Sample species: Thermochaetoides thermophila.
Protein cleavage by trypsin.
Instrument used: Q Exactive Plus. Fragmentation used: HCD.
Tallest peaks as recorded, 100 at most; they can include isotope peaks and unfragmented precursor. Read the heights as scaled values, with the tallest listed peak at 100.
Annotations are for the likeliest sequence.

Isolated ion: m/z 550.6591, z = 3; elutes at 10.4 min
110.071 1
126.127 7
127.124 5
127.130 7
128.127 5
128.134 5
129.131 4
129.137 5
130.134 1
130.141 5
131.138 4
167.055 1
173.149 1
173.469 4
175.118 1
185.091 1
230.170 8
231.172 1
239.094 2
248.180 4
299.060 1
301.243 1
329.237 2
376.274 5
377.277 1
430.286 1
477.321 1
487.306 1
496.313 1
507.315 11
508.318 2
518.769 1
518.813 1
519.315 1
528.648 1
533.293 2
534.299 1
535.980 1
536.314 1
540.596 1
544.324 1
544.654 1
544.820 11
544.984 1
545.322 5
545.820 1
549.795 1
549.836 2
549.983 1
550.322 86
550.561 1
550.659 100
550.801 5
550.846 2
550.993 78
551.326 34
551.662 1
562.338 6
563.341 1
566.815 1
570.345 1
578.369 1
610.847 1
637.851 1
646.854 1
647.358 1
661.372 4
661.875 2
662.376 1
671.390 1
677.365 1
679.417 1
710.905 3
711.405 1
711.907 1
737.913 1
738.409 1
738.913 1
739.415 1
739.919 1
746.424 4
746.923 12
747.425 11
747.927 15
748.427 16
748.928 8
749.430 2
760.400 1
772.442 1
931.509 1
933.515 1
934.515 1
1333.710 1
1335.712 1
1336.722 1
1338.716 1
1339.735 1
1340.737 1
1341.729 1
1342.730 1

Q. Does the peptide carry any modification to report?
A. Yes. Mods: a TMT 6/10/11-plex tag on the N-terminus, a TMT 6/10/11-plex tag on K4, deamidation on N6 and a TMT 6/10/11-plex tag on K9.

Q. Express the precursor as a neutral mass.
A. Computed: 1648.955 Da. Method: (m/z − 1.00728) × 3.

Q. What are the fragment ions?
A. 376.274 y1, 562.338 y3, 677.365 y4, 610.847 y7++, 661.372 y8++, 329.237 b1, 430.286 b2, 487.306 b3, 544.820 b6++, 637.851 b8++, 544.324 y3-H2O, 301.243 a1, 550.659 parent+++, 230.170 whole tag, 126.127 reporter ion, 127.124 reporter ion, 127.130 reporter ion, 128.127 reporter ion, 128.134 reporter ion, 129.131 reporter ion, 129.137 reporter ion, 130.134 reporter ion, 130.141 reporter ion, 131.138 reporter ion, 231.172 whole tag M+1, 377.277 y1 M+1, 545.322 b6++ M+1, 545.820 b6++ M+2, 550.993 parent+++ M+1, 551.326 parent+++ M+2, 551.662 parent+++ M+3, 563.341 y3 M+1, 661.875 y8++ M+1, 662.376 y8++ M+2

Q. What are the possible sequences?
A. (tmt)-VTGK(tmt)EN(deam)GEK(tmt)
How sure: firm

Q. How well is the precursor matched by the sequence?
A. Against the calculated m/z of 550.6608, the error is -3.0 ppm.

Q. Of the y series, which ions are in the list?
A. y1, y3, y4, y7 and y8.

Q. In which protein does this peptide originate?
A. Putative mitochondrial carrier protein (CTHT_0008520, G0S028, Chaetomium thermophilum), residues 205 to 213.